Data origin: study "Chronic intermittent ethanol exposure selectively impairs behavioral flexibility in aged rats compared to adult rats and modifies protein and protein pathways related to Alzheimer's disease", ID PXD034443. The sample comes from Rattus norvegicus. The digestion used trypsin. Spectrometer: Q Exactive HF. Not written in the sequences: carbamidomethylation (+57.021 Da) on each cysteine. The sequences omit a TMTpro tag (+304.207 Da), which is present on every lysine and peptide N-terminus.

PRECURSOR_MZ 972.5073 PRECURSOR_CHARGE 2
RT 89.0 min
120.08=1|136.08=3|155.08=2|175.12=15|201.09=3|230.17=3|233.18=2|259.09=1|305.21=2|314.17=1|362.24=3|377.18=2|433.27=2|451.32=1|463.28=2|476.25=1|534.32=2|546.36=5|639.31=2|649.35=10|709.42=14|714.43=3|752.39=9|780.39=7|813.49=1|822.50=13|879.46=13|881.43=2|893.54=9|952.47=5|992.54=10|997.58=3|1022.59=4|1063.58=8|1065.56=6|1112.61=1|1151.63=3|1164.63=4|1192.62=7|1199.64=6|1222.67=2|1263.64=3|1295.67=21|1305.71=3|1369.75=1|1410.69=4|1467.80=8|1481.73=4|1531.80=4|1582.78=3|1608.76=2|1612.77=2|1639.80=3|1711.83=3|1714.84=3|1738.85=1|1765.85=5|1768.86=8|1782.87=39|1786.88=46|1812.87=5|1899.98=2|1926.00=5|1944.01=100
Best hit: GTADMVLAELYVSDR
Certainty: 99%
PTMs: only the fixed ones
Chemical formula: C78[13C]7H139N19[15N]2O28S
Calculated mass: 1942.9995 Da
Mass error: +0.3 ppm
Matched intensity: 53%
Bonds covered: 13 of 14
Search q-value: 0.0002
Organism: Rattus norvegicus
Precursor neutral mass: 1943.000 Da
Assigned peaks: p = 1944.01; y11 = 1295.67; y1 = 175.12; b6 = 879.46; b4 = 649.35; b7 = 992.54; y6 = 752.39; b8 = 1063.58; b5 = 780.39; b9 = 1192.62; y9 = 1065.56; y8 = 952.47; y10 = 1164.63; y12 = 1410.69; y13 = 1481.73; Imm-Y = 136.08; b1 = 362.24; y14 = 1582.78; b10 = 1305.71; b2 = 463.28; whole tag = 305.21; y7 = 881.43; y5 = 639.31; y3 = 377.18; b3 = 534.32; int(LAE) = 314.17; y4 = 476.25